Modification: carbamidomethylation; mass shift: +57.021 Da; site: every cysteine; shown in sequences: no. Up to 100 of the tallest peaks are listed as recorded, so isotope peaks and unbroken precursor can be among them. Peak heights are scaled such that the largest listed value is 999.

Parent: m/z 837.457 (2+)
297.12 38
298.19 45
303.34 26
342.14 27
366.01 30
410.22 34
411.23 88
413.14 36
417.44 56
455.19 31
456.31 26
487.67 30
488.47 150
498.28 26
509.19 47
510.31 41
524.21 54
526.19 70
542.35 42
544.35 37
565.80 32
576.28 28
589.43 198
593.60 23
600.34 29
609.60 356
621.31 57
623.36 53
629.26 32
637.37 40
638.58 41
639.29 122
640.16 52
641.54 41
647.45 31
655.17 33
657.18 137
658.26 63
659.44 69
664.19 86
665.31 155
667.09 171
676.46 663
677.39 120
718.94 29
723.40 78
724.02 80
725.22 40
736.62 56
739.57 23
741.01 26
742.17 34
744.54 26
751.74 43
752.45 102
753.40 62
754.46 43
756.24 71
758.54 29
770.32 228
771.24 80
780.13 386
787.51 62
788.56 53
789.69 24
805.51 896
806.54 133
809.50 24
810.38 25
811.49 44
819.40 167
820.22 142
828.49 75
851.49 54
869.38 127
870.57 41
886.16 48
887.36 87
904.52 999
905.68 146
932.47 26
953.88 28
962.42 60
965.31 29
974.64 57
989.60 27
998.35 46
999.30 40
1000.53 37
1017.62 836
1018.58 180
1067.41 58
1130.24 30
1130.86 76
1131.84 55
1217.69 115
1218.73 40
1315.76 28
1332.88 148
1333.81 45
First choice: DLLDSLLVESTANKR
Confidence: firm
Competing matches: n/a
Modifications: none; Formula: C71H124N20O26; Calculated monoisotopic mass: 1672.8996 Da; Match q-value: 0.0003; Stretches of unproven order: K14-R15
Marked peaks: 904.52 y_8, 805.51 y_7, 1017.62 y_9, 676.46 y_6, 780.13 y_14++, 609.60 y_11++, 589.43 y_5, 1018.58 y_9 M+1, 667.09 y_12++, 488.47 y_4, 1332.88 y_12, 905.68 y_8 M+1, 806.54 y_7 M+1, 639.29 b_6-H2O, 677.39 y_6 M+1, 1217.69 y_11, 752.45 b_7-H2O, 659.44 y_6-NH3, 787.51 y_7-H2O, 753.40 b_7-H2O M+1, 417.44 y_3, 851.49 b_8-H2O, 640.16 b_6-H2O M+1, 1333.81 y_12 M+1, 1218.73 y_11 M+1, 544.35 b_5, 1315.76 y_12-NH3, 303.34 y_2

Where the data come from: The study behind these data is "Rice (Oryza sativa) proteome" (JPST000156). The biological material was derived from Oryza sativa. Conditions of this sample: material: undifferentiated cultured cells; extract: tryptic digest. enzyme=trypsin. Spectra were acquired on LTQ Orbitrap. Fragment masses are of low resolution, good to about 0.5 m/z.